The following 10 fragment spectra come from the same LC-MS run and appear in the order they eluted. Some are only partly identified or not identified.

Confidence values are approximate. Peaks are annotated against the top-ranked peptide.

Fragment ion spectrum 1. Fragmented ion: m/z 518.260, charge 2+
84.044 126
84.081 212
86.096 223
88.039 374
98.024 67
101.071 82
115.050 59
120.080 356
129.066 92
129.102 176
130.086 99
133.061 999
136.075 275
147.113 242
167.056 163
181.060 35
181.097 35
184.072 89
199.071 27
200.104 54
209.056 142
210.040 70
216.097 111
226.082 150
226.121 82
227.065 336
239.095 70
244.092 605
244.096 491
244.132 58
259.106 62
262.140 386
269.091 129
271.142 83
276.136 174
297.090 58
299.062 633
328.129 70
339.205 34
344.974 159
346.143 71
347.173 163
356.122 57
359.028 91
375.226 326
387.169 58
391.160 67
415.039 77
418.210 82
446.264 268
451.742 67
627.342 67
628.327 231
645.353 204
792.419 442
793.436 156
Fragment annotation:
y1 +K: 147.113
y2 +D: 262.140
y3 +L: 375.226
y4 +A: 446.264
y6 +QA: 645.353
y7 +F: 792.419
b2 +DQ: 244.092
b3 +F: 391.160
y1-18: 129.102
y1-17: 130.086
y2-18: 244.132
y6-18: 627.342
y6-17: 628.327
y8-18^2+: 451.742
b2-18: 226.082
b2-17: 227.065
a1: 88.039
a2: 216.097
internal QA: 200.104
internal QAA: 271.142
internal QF: 276.136
internal FQA: 347.173
internal FQAA: 418.210
immonium Q-17: 84.044
immonium K-17: 84.081
immonium L/I: 86.096
immonium Q: 101.071
immonium F: 120.080
Candidates, best first: {"DQFQAALDK": "almost certain"}
PTMs: none
Intensity explained: 57%
Observed mass: 1034.505 Da

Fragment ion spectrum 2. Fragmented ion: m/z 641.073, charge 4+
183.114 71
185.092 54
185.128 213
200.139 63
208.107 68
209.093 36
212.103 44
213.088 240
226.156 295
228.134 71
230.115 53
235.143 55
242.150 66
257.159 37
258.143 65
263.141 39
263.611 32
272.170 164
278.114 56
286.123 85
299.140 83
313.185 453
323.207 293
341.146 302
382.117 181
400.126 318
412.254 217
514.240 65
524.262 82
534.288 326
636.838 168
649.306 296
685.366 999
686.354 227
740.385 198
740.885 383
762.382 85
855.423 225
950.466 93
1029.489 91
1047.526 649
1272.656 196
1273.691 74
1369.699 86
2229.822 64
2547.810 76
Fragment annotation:
y5: 534.288
y6 +D: 649.306
y9 +GMI: 950.466
y10 +P: 1047.526
y10^2+: 524.262
y12 +PK: 1272.656
y12^2+: 636.838
y13 +P: 1369.699
y13^2+: 685.366
y16^2+ +PDQ: 855.423
b2 +AI: 185.128
b3 +Q: 313.185
b4 +V: 412.254
y2-18: 257.159
y2-17: 258.143
y10-18: 1029.489
y14-18^2+: 740.385
y14-17^2+: 740.885
internal PD-28: 185.092
internal QV-28: 200.139
internal NP: 212.103
internal PD: 213.088
internal PK: 226.156
internal QV: 228.134
internal TQ: 230.115
internal VY-28: 235.143
internal IQ: 242.150
internal VY: 263.141
internal YN: 278.114
internal PGM: 286.123
internal PPK: 323.207
internal PDQ: 341.146
Candidates, best first: {"AIQVYYNPDQPPKPGMIDSATQK": "highly likely"}
PTMs: none
Intensity explained: 81%
Observed mass: 2560.263 Da

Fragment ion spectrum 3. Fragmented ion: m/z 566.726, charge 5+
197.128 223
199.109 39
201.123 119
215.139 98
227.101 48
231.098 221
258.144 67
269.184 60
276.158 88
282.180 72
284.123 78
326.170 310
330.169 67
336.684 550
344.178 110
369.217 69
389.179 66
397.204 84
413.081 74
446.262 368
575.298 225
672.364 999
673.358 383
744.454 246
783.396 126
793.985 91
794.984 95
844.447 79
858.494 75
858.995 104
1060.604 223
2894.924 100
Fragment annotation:
y2 +EK: 276.158
y4 +GI: 446.262
y5 +E: 575.298
y6 +P: 672.364
y6^2+: 336.684
b2 +LT: 215.139
b3 +E: 344.178
y2-18: 258.144
y7-18: 783.396
b2-18: 197.128
b3-18: 326.170
internal EP-28: 199.109
internal TV: 201.123
internal EP: 227.101
internal TE: 231.098
internal PAL: 282.180
internal PEG: 284.123
internal TEV: 330.169
Candidates, best first: {"LTEVPALVHKDTVVKSVIVEPEGIEK": "about even"}
Observed mass: 2828.594 Da

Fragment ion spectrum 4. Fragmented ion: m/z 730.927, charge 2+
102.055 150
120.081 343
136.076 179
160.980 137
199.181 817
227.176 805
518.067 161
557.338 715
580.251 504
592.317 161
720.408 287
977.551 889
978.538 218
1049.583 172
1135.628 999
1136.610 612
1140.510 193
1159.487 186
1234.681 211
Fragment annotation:
y5: 557.338
y6 +Y: 720.408
y9 +GSL: 977.551
y11 +SA: 1135.628
y12 +V: 1234.681
b2 +LL: 227.176
a2: 199.181
immonium Y: 136.076
Candidates, best first: {"LLVSAGSLYPTIAR": "highly likely"}
PTMs: none
Intensity explained: 63%
Observed mass: 1459.839 Da

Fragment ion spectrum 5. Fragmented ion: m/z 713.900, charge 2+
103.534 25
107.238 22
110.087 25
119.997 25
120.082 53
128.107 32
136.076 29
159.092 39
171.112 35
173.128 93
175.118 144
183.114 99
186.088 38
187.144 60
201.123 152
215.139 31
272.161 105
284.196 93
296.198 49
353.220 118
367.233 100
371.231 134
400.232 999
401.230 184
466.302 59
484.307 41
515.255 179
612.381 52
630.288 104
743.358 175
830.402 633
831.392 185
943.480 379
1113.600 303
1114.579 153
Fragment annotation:
y1 +R: 175.118
y3 +PQ: 400.232
y4 +D: 515.255
y5 +D: 630.288
y6 +L: 743.358
y7 +S: 830.402
y8 +L: 943.480
y10 +GL: 1113.600
b2 +VT: 201.123
b4 +IG: 371.231
b5 +L: 484.307
b2-18: 183.114
b3-18: 296.198
b4-18: 353.220
b5-18: 466.302
a2: 173.128
internal IG: 171.112
internal TI-28: 187.144
internal TI: 215.139
internal TIG: 272.161
internal IGL: 284.196
Candidates, best first: {"VTIGLLSLDDPQR": "almost certain"}
PTMs: none
Intensity explained: 81%
Observed mass: 1425.785 Da

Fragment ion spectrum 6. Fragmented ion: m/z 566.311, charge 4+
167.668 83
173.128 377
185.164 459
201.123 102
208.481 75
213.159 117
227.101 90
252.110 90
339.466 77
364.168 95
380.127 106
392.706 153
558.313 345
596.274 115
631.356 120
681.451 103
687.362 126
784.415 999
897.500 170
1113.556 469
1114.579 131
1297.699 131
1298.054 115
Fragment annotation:
y4: 558.313
y5 +E: 687.362
y6 +P: 784.415
y6^2+: 392.706
y7 +L: 897.500
y9 +TD: 1113.556
y11 +AI: 1297.699
b2 +LV: 213.159
a2: 185.164
internal SL-28: 173.128
internal SL: 201.123
internal PE: 227.101
internal HN: 252.110
Candidates, best first: {"LVSLTLSHNAITDLPEHVFR": "highly likely"}
PTMs: none
Intensity explained: 78%
Observed mass: 2261.215 Da

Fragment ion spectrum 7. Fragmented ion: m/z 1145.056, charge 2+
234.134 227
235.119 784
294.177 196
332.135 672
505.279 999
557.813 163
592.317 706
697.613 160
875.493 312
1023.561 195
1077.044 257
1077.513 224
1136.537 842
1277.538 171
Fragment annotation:
y2 +FK: 294.177
y4 +PN: 505.279
y5 +S: 592.317
y8 +GLI: 875.493
b2 +HP: 235.119
b3-18: 332.135
precursor-17^2+: 1136.537
Candidates, best first: {"HPDLSGFFDNHFGLISPNFK": "highly likely"}
PTMs: none
Intensity explained: 76%
Observed mass: 2288.097 Da

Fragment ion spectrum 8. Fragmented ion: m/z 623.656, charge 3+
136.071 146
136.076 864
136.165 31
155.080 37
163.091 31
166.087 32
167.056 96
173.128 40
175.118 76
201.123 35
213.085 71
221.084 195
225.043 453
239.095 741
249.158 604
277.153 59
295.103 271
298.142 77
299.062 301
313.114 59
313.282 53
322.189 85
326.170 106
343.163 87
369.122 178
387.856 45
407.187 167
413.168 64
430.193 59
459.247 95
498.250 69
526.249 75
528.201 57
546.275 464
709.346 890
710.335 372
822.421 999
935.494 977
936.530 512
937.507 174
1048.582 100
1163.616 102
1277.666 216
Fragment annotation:
y1 +R: 175.118
y2 +F: 322.189
y3 +H: 459.247
y4 +S: 546.275
y5 +Y: 709.346
y6 +I: 822.421
y7 +L: 935.494
y8 +L: 1048.582
y10 +DN: 1277.666
b2 +LY: 277.153
a2: 249.158
internal SL-28: 173.128
internal SL: 201.123
internal SLDN: 430.193
immonium Y: 136.076
Candidates, best first: {"LYDSLDNLLIYSHFR": "almost certain"}
PTMs: none
Intensity explained: 55%
Observed mass: 1867.946 Da

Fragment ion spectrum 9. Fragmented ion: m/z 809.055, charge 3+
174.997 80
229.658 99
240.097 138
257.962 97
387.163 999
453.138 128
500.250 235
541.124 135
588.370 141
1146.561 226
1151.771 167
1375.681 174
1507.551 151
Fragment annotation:
y5: 588.370
b2 +(pyro)-QQ: 240.097
b3 +F: 387.163
b4 +L: 500.250
Candidates, best first: {"(pyro)-QQFLVYC(cam)EIDGSGNGWTVLQK": "about even"}
Observed mass: 2424.143 Da

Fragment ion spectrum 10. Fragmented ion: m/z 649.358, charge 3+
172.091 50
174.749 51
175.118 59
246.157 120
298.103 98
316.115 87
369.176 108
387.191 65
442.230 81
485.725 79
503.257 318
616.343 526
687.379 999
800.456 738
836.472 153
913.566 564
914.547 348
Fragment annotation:
y1 +R: 175.118
y2 +A: 246.157
y4 +QE: 503.257
y5 +L: 616.343
y6 +A: 687.379
y7 +I: 800.456
b3 +EAD: 316.115
b3-18: 298.103
internal ALQE: 442.230
Candidates, best first: {"EADVSLTAFVLIALQEAR": "highly likely"}
PTMs: none
Intensity explained: 68%
Observed mass: 1945.052 Da

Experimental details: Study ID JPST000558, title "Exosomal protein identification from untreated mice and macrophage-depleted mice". Species sampled: Mus musculus. The study asks which proteins on plasma-derived exosomes may relate to exosome clearance, which is delayed in mice lacking macrophages. Exosomes from the plasma of macrophage-depleted mice and of untreated control mice were compared by proteomics, with three samples per group. Digestion: trypsin. The spectra were recorded on Q Exactive.